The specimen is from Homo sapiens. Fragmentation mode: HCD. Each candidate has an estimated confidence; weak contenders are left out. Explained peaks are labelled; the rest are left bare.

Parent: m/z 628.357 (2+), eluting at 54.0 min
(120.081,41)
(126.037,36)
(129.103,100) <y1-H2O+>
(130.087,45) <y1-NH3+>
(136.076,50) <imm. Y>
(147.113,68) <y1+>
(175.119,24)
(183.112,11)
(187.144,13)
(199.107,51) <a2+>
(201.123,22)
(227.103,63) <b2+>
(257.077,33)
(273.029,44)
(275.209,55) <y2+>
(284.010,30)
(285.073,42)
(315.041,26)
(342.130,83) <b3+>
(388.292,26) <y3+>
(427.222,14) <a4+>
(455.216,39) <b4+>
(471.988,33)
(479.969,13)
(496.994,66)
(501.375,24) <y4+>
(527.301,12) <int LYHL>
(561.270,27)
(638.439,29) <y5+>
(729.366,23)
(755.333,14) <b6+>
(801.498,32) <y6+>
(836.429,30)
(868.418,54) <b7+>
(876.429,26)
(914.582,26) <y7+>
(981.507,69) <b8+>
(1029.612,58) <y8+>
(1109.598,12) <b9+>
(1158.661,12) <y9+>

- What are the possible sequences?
  PEDLYHLIKK [99%]

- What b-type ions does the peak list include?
  b2, b3, b4, b6, b7, b8 and b9.

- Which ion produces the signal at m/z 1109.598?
  Identity of m/z 1109.598: b9+ - the first 9 residues (PEDLYHLIK), charge 1+.